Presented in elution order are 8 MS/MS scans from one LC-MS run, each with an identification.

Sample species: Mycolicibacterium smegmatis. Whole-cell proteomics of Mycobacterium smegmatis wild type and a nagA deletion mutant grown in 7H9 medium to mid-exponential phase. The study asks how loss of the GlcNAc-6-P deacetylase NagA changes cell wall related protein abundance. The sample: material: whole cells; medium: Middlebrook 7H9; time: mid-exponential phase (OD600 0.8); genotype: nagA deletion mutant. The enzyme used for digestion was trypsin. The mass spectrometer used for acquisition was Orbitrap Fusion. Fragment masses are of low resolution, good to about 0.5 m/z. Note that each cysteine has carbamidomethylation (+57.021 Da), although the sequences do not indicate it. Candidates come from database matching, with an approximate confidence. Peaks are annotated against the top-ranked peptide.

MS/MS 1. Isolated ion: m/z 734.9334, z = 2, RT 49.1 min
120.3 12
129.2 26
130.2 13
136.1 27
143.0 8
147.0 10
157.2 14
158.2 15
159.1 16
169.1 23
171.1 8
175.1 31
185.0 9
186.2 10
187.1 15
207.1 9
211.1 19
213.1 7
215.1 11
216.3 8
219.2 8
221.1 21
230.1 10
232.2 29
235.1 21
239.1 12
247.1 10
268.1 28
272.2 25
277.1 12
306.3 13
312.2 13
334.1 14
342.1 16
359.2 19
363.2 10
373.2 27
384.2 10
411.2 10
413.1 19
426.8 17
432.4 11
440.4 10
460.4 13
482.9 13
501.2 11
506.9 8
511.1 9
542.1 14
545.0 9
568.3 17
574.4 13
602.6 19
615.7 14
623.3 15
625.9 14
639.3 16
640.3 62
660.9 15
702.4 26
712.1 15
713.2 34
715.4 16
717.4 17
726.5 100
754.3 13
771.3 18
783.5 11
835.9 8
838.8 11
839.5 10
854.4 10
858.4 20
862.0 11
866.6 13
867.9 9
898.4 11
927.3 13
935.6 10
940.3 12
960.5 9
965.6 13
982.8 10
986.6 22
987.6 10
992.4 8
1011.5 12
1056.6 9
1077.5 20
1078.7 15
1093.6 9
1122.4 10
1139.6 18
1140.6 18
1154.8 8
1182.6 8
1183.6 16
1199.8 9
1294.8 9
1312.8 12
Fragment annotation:
129.2	a1
175.1	y1
359.2	y3-NH3
568.3	b5-NH3
771.3	y7
866.6	b8
965.6	b9
1093.6	b10
1199.8	y11
1294.8	b12
1312.8	y12
Top candidate: RITLTLPAVQNSR
Estimated confidence: confident
Modifications: none
Error: +0.1 ppm
Protein match: 6-phosphogluconolactonase (pgl, A0QWX6)
Neutral mass: 1467.852 Da

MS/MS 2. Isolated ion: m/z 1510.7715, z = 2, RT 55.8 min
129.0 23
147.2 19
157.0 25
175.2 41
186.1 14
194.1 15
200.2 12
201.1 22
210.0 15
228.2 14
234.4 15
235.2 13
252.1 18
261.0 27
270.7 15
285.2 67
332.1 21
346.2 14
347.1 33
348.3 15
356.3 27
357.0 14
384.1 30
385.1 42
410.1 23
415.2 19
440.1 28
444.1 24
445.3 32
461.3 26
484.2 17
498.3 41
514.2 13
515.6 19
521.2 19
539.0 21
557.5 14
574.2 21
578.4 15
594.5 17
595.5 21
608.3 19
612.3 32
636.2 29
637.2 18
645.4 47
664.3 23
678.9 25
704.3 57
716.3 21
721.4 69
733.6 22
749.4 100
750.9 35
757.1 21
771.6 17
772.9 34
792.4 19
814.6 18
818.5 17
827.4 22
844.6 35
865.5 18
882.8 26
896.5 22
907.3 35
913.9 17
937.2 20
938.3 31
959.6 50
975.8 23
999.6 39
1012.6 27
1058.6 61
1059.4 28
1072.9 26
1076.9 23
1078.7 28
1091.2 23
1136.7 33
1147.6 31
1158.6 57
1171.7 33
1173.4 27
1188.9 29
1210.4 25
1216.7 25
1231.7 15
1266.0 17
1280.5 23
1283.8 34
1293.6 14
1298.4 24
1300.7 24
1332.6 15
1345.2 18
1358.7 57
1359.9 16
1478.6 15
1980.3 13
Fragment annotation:
129.0	y1-H2O
147.2	y1
261.0	y2
332.1	y3
445.3	y4
498.3	b5
574.2	y5
594.5	b6-H2O
595.5	b6-NH3
612.3	b6
645.4	y6
721.4	a7
749.4	b7
818.5	a8
844.6	y8
959.6	y9 or b9
1012.6	y10-H2O
1058.6	b10
1059.4	b10 iso1
1136.7	y22 2+
1158.6	y12
1171.7	b11
Top candidate: ILAEANHPLVIQAETM(ox)DAGADKAAELANK
Estimated confidence: confident
Modifications: oxidation on M16
Error: -0.0 ppm
Protein match: Succinate--CoA ligase [ADP-forming] subunit beta (sucC, A0R3M4)
Neutral mass: 3019.528 Da

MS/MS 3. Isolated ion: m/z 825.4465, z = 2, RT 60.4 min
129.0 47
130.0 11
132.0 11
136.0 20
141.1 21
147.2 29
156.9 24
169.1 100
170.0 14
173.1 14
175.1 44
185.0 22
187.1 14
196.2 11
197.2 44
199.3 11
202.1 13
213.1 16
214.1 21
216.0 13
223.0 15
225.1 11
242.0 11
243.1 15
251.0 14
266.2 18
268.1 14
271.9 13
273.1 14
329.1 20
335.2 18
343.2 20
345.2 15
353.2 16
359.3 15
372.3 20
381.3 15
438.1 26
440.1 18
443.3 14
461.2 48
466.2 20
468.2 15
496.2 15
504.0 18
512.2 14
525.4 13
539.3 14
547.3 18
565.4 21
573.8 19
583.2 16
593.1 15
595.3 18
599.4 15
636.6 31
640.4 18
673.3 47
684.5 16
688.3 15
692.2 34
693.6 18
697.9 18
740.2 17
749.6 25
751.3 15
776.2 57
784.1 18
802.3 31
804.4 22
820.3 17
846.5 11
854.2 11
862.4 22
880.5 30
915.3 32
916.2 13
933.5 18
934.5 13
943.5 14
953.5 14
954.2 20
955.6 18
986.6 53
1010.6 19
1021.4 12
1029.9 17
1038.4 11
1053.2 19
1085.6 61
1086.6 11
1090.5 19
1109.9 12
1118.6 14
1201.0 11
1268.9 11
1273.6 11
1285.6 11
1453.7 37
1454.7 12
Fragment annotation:
169.1	a2
175.1	y1
197.2	b2
266.2	a3
461.2	y4
547.3	b6-H2O
565.4	b6
673.3	y6
776.2	y15 2+
802.3	y7
915.3	y8
916.2	y8 iso1
986.6	y9
1085.6	y10
1086.6	y10 iso1
1285.6	y12
1453.7	y14
1454.7	y14 iso1
Top candidate: VPPASIVAIEPDGTQR
Estimated confidence: confident
Modifications: none
Error: +0.0 ppm
Protein match: asparagine synthase (glutamine-hydrolyzing) (MSMEI_2532, I7FBU9)
Neutral mass: 1648.878 Da

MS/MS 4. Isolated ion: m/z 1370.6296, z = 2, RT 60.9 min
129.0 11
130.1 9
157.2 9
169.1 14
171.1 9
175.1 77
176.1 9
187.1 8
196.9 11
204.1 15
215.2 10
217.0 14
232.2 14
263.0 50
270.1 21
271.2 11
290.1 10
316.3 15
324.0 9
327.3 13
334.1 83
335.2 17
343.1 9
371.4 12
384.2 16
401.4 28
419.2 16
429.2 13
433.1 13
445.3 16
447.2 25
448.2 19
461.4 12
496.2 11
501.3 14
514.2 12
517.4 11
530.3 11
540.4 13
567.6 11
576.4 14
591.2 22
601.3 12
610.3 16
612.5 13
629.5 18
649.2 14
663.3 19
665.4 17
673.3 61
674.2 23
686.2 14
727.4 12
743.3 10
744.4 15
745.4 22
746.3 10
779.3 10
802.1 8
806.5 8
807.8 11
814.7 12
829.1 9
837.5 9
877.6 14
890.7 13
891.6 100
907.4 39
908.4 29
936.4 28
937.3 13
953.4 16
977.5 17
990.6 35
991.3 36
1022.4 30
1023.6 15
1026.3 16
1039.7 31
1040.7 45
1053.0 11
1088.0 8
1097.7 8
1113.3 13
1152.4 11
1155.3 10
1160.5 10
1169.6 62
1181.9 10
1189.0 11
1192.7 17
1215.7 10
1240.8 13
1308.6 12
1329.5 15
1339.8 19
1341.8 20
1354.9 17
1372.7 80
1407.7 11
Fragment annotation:
175.1	y1
263.0	b2
334.1	b3
419.2	a4
429.2	b4-H2O
447.2	b4
501.3	y4-H2O
576.4	y5
663.3	b6
673.3	y6
674.2	y6 iso1
744.4	y7
907.4	y8
908.4	y8 iso1
1022.4	y9
1039.7	y19 2+
Top candidate: M(ox)DAITDVPTPANEPIHDYAPGSQER
Estimated confidence: confident
Modifications: oxidation on M1
Error: +0.0 ppm
Protein match: L-glutamate gamma-semialdehyde dehydrogenase (rocA, I7GET1)
Neutral mass: 2739.245 Da

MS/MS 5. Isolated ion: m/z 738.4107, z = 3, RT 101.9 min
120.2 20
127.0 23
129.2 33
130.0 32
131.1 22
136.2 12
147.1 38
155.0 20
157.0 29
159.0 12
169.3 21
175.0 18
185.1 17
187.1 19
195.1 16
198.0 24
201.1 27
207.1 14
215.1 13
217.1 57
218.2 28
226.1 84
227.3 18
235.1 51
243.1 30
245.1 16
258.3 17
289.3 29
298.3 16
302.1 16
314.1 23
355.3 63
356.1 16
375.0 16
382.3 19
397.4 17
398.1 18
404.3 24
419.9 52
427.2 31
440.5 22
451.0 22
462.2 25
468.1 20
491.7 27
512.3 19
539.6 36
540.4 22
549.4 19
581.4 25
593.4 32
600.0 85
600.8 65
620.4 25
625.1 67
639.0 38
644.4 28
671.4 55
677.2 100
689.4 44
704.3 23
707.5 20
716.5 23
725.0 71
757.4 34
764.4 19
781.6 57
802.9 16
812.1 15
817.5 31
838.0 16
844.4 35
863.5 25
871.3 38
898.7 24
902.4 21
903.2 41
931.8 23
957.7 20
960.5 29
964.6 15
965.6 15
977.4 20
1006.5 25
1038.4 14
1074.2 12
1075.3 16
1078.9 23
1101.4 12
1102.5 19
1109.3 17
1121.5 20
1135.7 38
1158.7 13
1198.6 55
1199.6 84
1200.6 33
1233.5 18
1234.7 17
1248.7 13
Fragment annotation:
129.2	y1-H2O
147.1	y1
185.1	b2
289.3	y3
404.3	y4
625.1	y12 2+
689.4	y13 2+
725.0	y14 2+
781.6	y15 2+
838.0	y16 2+
844.4	y8
964.6	y9-NH3
1078.9	y10 or b10
1135.7	y11 or b11
1248.7	y12
Top candidate: LAPQELLAELGPHVEVIDAAK
Estimated confidence: confident
Modifications: none
Error: -0.0 ppm
Protein match: Multifunctional enzyme siroheme synthase Cysg (cysG, I7G8X9)
Neutral mass: 2212.210 Da

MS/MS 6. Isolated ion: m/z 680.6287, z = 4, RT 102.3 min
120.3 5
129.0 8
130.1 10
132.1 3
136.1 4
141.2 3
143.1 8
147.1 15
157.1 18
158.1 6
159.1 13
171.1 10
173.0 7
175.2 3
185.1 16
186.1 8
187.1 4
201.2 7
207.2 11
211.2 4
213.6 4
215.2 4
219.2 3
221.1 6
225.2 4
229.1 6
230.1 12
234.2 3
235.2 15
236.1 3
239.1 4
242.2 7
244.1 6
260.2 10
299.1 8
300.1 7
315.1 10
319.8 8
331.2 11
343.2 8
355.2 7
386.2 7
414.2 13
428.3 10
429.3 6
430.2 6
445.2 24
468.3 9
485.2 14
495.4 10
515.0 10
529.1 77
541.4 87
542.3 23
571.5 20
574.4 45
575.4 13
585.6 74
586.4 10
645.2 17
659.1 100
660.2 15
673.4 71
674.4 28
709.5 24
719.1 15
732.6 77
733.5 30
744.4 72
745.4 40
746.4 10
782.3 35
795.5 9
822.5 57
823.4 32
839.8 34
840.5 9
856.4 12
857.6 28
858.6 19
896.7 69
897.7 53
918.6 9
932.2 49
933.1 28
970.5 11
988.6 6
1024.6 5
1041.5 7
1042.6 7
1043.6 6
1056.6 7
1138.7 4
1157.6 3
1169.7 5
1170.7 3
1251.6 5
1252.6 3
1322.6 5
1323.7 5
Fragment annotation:
120.3	imm(F)
130.1	y1-NH3
147.1	y1
185.1	b3 2+
239.1	b2-NH3
242.2	y2-H2O
260.2	y2
319.8	b6 2+
331.2	y3
428.3	y4-NH3
445.2	y4
529.1	b10 2+
541.4	b5
542.3	b5 iso1
574.4	y5
575.4	y5 iso1
585.6	b11 2+
659.1	b12 2+
673.4	y6
674.4	y6 iso1
709.5	b7
732.6	b13 2+
744.4	y7
745.4	y7 iso1
782.3	b14 2+
822.5	b8
823.4	b8 iso1
839.8	b15 2+
857.6	y8
858.6	y8 iso1
896.7	b17 2+
932.2	b18 2+
988.6	b19 2+
1056.6	b10
1157.6	y12
1169.7	b11
1170.7	b11 iso1
Top candidate: RVLGDPALPHLFFVDGGALAVENALK
Estimated confidence: confident
Modifications: none
Error: -0.0 ppm
Protein match: L-lysine-epsilon aminotransferase (lat, I7FH82)
Neutral mass: 2718.486 Da

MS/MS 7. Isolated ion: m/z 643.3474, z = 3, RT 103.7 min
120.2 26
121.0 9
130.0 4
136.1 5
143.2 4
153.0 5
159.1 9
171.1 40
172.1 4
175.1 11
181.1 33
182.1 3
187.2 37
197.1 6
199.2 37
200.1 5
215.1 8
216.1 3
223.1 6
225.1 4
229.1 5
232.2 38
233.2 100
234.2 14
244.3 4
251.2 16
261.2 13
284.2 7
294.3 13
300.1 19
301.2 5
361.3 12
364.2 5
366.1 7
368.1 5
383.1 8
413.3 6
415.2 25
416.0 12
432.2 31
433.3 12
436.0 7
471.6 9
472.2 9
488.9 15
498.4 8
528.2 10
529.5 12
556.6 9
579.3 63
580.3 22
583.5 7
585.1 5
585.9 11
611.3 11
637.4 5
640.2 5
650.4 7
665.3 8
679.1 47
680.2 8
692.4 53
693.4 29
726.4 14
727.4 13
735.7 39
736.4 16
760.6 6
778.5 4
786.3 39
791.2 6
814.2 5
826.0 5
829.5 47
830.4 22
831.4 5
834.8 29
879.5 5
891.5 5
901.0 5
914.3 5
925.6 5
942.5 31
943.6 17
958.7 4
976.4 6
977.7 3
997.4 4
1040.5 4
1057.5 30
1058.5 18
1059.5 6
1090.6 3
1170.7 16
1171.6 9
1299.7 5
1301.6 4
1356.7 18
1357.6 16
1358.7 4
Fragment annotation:
175.1	y1
181.1	y3 2+
215.1	y2-NH3
232.2	y2
233.2	a2
261.2	b2
361.3	y3
415.2	y4-NH3 or y7 2+
432.2	y4
433.3	y4 iso1
472.2	y8 2+
529.5	y9 2+
579.3	y5
580.3	y5 iso1
585.9	y10 2+
611.3	b6-H2O
650.4	y11 2+
679.1	y12 2+
692.4	y6
693.4	y6 iso1
726.4	y13-H2O 2+
735.7	y13 2+
786.3	y14 2+
829.5	y7
830.4	y7 iso1
834.8	y15 2+
942.5	y8
943.6	y8 iso1
1057.5	y9
1058.5	y9 iso1
1170.7	y10
1171.6	y10 iso1
1299.7	y11
1356.7	y12
1357.6	y12 iso1
Top candidate: FLPTLGELDLHLFAEGR
Estimated confidence: confident
Modifications: none
Error: +0.0 ppm
Protein match: 1,4-alpha-glucan branching enzyme GlgB (glgB, A0R1Y4)
Neutral mass: 1927.020 Da

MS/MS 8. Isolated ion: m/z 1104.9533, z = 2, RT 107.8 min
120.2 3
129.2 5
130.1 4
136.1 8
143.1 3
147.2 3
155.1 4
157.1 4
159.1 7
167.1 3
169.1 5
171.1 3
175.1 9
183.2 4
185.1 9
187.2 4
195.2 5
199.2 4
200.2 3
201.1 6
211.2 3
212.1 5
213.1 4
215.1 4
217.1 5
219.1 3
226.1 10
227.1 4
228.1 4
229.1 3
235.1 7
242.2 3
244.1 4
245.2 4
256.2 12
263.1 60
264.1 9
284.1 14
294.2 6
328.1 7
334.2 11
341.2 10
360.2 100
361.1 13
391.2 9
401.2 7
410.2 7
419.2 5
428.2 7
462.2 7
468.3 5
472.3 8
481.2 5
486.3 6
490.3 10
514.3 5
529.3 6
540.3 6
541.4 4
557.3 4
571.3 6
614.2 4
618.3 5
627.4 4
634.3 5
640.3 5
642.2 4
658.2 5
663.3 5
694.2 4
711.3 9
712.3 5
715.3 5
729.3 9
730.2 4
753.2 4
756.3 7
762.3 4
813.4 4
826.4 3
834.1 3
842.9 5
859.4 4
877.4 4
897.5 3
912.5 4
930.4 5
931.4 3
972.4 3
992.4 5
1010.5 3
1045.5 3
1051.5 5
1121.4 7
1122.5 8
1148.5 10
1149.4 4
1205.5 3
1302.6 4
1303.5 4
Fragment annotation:
120.2	imm(F)
159.1	imm(W)
263.1	y2
328.1	b3
360.2	y3
361.1	y3 iso1
486.3	a4
514.3	b4
571.3	b5
640.3	b6-H2O
658.2	b6
711.3	b7-H2O
712.3	b7-H2O iso1
729.3	b7
730.2	b7 iso1
826.4	b8
897.5	b9
Top candidate: DDPWGSAPASGSFSGADDEPPF
Estimated confidence: fairly confident
Modifications: none
Error: +0.0 ppm
Protein match: Single-stranded DNA-binding protein (ssb, Q9AFI5)
Neutral mass: 2207.892 Da